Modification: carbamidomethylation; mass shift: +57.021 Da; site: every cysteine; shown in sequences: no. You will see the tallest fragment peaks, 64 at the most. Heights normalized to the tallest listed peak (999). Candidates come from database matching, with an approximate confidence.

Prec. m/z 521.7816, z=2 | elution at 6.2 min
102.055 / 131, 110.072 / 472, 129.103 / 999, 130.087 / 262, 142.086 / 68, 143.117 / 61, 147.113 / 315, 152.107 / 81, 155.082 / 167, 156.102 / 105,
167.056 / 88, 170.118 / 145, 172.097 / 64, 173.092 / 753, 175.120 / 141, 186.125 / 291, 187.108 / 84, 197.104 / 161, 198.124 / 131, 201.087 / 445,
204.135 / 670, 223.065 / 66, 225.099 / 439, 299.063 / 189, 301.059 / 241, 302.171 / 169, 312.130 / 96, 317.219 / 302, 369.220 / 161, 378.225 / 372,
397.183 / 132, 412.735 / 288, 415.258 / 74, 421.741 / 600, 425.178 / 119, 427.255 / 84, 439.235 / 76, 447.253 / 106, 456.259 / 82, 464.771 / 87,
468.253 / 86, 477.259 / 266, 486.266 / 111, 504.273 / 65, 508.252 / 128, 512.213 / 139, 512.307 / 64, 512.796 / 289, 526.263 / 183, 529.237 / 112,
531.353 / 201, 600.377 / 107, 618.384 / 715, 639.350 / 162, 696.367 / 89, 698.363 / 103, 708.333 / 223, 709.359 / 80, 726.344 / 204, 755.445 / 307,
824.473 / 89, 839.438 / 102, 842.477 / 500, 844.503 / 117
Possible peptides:
1. AESHSK(+86.04)LGK, 0.90
Elemental formula: C44H75N13O16
Calculated monoisotopic mass: 1041.5455 Da
Matched intensity: 76%
Source protein: Synaptosomal-associated protein 47 (Snap47, Q8R570)
Taxon: Mus musculus
Order not fixed by the main ion series: none
Annotation:
102.055 E immonium
110.072 H immonium
129.103 y1-H2O
130.087 y1-NH3
147.113 y1
173.092 a2
186.125 y2-H2O
187.108 y2-NH3
197.104 int. SH-CO
201.087 b2
204.135 y2
225.099 int. SH
302.171 int. SK(+86.04)
312.130 int. SHS
317.219 y3
369.220 y6-H2O^2+
378.225 y6^2+
397.183 a4
412.735 y7-H2O^2+
415.258 int. SK(+86.04)L
421.741 y7^2+
425.178 b4
439.235 int. HSK(+86.04)
477.259 y8-H2O^2+
486.266 y8^2+
512.213 b5
526.263 int. SHSK(+86.04)
531.353 y4
600.377 y5-H2O
618.384 y5
708.333 b6-H2O
726.344 b6
755.445 y6
824.473 y7-H2O
842.477 y7

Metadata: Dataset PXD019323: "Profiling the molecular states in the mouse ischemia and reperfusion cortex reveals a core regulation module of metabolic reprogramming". Derived from Mus musculus. Brain tissue lysed in 8 M urea, reduced, alkylated, trypsin digested; lactylpeptides enriched with pan anti-lactyllysine antibody beads; nanoLC (EASY-nLC 1000, 15 cm C18) on Q Exactive Plus, DDA top 12. The peptides come from proteins digested with trypsin. Fragment spectra were generated by HCD and measured on Q Exactive Plus.